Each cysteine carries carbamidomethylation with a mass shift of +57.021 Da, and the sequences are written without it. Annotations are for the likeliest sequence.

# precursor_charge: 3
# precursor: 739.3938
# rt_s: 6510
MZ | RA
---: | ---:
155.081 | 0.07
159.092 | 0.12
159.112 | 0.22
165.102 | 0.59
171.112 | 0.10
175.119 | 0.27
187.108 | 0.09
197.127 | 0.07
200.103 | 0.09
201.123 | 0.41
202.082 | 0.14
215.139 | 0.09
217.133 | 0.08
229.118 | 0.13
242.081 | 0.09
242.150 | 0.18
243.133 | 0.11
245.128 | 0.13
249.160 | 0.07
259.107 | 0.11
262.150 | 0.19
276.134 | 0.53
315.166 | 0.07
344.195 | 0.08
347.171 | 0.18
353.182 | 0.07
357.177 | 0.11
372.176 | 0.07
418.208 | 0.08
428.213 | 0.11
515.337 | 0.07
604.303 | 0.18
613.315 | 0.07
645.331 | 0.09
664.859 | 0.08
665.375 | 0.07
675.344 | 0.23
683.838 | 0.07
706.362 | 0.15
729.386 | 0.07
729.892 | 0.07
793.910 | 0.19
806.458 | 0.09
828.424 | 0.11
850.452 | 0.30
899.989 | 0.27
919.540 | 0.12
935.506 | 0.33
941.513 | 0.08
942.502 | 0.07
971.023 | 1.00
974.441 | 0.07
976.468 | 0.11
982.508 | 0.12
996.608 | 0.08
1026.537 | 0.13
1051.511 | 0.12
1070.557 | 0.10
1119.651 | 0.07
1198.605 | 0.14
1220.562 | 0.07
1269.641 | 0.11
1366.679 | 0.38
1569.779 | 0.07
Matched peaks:
y1 175.12
y4 515.34
y12++ 729.39
y13++ 793.91
y14++ 850.45
y15++ 899.99
y16++ 935.51
y17++ 971.02
b2 276.13
b3 347.17
b4 418.21
y7-NH3 828.42
y8-NH3 941.51
y9-NH3 1070.56
y13-NH3 1569.78
y18-NH3++ 1026.54
b2-NH3 259.11
internal AV 171.11
internal QA 200.10
internal LS 201.12
internal SN 202.08
internal LE-CO 215.14
internal LQ 242.15
internal LE 243.13
internal LSN 315.17
internal LEE 372.18
internal NEAL 428.21
y12++ iso1 729.89
Peptide call: FQAAVLEELQELSNEALRR
Conf.: 99%
Mods: none
Backbone bonds with an ion: 8 of 18
Source protein: F-actin-capping protein subunit alpha (JEQ12_014893, A0A6P3EB64)
Protein positions: 236-254
Organism: Ovis aries
Precursor neutral mass: 2215.160 Da
Order taken from the database: F1-Q2, E8-E15, A16-R18

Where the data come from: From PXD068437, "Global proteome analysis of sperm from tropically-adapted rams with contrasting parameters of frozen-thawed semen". The sample was prepared from Ovis aries. Protease for the digest: trypsin. Data were collected on Q Exactive Plus.